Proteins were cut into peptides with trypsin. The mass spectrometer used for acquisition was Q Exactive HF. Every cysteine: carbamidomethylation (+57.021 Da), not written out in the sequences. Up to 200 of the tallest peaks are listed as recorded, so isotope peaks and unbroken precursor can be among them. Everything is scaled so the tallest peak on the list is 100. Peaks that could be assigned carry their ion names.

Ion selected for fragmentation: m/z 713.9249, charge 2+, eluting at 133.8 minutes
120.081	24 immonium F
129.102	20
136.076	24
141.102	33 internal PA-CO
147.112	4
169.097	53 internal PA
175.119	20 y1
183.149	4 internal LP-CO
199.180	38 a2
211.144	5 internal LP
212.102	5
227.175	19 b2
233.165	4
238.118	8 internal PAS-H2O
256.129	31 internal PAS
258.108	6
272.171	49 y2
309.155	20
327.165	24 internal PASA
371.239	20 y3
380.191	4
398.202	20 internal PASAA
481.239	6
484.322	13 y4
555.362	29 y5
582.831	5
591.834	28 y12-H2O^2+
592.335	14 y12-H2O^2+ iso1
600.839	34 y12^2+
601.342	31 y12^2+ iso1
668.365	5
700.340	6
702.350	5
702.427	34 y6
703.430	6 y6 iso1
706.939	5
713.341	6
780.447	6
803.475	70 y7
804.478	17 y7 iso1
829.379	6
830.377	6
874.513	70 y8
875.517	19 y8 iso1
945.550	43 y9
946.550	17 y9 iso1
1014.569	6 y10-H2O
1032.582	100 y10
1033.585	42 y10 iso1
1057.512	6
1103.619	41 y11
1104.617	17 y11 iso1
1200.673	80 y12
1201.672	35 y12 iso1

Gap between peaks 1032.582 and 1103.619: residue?
The match is alanine (A): gap 71.037, residue mass 71.037.

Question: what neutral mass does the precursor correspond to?
From (m/z − 1.00728) × 2 we get 1425.835 Da.

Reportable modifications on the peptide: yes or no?
Modifications to report: none.

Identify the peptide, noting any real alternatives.
ILPASAATFALVPR 99%

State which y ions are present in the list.
y1, y2, y3, y4, y5, y6, y7, y8, y9, y10, y11 and y12.